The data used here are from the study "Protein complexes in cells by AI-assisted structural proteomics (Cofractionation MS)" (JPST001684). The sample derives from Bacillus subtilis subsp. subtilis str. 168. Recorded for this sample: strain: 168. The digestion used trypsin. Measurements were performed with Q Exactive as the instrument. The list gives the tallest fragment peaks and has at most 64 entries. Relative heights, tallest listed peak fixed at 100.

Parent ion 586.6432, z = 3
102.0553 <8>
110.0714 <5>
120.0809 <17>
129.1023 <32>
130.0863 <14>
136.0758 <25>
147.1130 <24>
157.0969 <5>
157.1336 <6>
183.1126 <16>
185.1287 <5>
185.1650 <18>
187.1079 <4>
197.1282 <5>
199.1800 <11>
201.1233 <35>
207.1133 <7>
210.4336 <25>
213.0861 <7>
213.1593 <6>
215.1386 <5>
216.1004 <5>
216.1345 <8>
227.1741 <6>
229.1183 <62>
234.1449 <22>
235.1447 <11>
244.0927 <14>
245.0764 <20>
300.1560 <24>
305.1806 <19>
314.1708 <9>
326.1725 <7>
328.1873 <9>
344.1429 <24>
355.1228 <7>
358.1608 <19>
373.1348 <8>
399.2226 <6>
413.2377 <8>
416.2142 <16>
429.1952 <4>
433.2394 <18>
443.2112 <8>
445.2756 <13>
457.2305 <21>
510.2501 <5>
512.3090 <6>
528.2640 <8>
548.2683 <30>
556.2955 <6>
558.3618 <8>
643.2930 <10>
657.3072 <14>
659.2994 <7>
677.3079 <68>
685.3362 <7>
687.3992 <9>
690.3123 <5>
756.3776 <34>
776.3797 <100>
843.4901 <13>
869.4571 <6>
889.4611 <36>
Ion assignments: 147.1130 y1 +K | 234.1449 y2 +S | 305.1806 y3 +A | 433.2394 y4 +Q | 548.2683 y5 +D | 677.3079 y6 +E | 776.3797 y7 +V | 889.4611 y8 +I | 229.1183 b2 +LD | 358.1608 b3 +E | 457.2305 b4 +V | 556.2955 b5 +V | 685.3362 b6 +E | 756.3776 b7 +A | 869.4571 b8 +L | 129.1023 y1-H2O | 130.0863 y1-NH3 | 216.1345 y2-H2O | 416.2142 y4-NH3 | 659.2994 y6-H2O | 201.1233 a2 | 157.1336 int AL-CO | 185.1287 int AL | 185.1650 int IV-CO | 199.1800 int LI-CO | 213.1593 int IV | 227.1741 int LI | 244.0927 int DQ | 245.0764 int DE | 300.1560 int VEA | 314.1708 int EAL | 328.1873 int EVV | 344.1429 int DEV | 355.1228 int EDQ-H2O | 373.1348 int EDQ | 399.2226 int VVEA | 413.2377 int VEAL | 443.2112 int DEVV | 102.0553 imm. E
Suggested sequence: LDEVVEALIVEDQASK
How sure: confident, 99%
Modifications: none | Molecular formula: C76H128N18O29 | Monoisotopic mass: 1756.9095 Da | Mass error: -1.0 ppm | Explained intensity: 76% | From protein: Peptide chain release factor 1 (prfA, P45872) | Position in protein: 335-350 | Species: Bacillus subtilis